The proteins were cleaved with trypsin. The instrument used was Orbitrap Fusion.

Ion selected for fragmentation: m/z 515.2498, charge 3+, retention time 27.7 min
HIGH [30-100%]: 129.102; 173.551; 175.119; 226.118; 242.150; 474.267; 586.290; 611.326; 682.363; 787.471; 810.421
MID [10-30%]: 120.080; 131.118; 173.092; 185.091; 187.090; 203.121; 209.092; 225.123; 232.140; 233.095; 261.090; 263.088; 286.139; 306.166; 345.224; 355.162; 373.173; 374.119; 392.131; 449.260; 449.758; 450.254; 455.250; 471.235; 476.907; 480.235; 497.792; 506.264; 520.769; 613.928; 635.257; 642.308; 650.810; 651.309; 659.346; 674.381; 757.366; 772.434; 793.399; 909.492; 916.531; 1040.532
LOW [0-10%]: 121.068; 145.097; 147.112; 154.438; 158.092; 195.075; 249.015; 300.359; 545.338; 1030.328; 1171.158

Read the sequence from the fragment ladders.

The precursor is at m/z 515.2498, its charge is 3+, and its neutral mass is 1542.728 Da.

Beginning at water plus a proton (19.018), read the y ions from the C-terminus:
y1 175.119: +156.101 = R
y2 232.140: +57.021 = G
y3 345.224: +113.084 = L/I
y4 474.267: +129.043 = E
y5 611.326: +137.059 = H
y6 682.363: +71.037 = A
y7 810.421: +128.058 = Q
y8 909.492: +99.071 = V
y9 1040.532: +131.040 = M
From the last y ion to the intact peptide (MH+): 503.20 = a gap, not read here

b ladder (N-terminus first), start = proton (1.007):
b? 373.173: +372.166 = a gap consistent with W + W
b? 635.257: +262.084 = a gap consistent with D + F, or M + M

From b 373.173, y 1040.532 and the neutral mass: 131.04 = M

Result: <372.166>MMVQAHELGR, incomplete where a mass is shown. Any L could be I.

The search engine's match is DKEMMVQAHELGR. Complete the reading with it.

DKE accounts for the 372.166 gap (calc. 372.164).
Its calculated mass is 1542.728 Da, and the precursor gives 1542.728.

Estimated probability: 99%
Fragment ions:
ion	m/z
y1-NH3+	158.092
y1+	175.119
b3++	187.090
b2-H2O+	226.118
y2+	232.140
int EM-CO	233.095
int EM	261.090
int MM	263.088
y5++	306.166
y3+	345.224
b3-H2O+	355.162
b3+	373.173
int EMM-H2O	374.119
int EMM	392.131
y8++	455.250
y4+	474.267
y12+++	476.907
y9++	520.769
y10++	586.290
y5+	611.326
b5+	635.257
y11++	650.810
y11++ iso1	651.309
y6+	682.363
y7-NH3+	793.399
y7+	810.421
y8+	909.492
y9+	1040.532